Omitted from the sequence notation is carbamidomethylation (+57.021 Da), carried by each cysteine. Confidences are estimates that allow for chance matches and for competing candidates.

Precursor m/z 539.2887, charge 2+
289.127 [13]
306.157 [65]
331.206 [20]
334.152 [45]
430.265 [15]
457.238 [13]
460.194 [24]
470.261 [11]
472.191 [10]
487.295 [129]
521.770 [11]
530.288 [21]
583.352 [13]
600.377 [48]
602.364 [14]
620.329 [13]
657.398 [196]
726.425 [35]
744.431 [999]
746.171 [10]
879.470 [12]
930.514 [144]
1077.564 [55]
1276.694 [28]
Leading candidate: FWSGLGVGVR, probability 99%
PTMs: none
Chemical formula: C51H76N14O12
Calculated mass: 1076.5767 Da
Matched intensity: 89%
Source protein: Uncharacterized protein (PDIGIT_LOCUS14181, A0A9W4UV91)
Species: Periconia digitata
Peptide ends: one end was not made by the enzyme
Residues the ladder does not order: G6-V7, G8-R10
Interpreted peaks: 744.431 (y8), 657.398 (y7), 930.514 (y9), 487.295 (y5), 306.157 (a2), 600.377 (y6), 334.152 (b2), 726.425 (y8-H2O), 460.194 (b4-H2O), 530.288 (parent-H2O^2+), 331.206 (y3), 583.352 (y6-NH3)

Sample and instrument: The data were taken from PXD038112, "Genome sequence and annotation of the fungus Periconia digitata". The biological material was derived from Periconia digitata. Conditions of this sample: strain: Y3 (CNCM I-4278); material: mycelium. The enzyme used for digestion was trypsin. Note that the instrument was timsTOF Pro.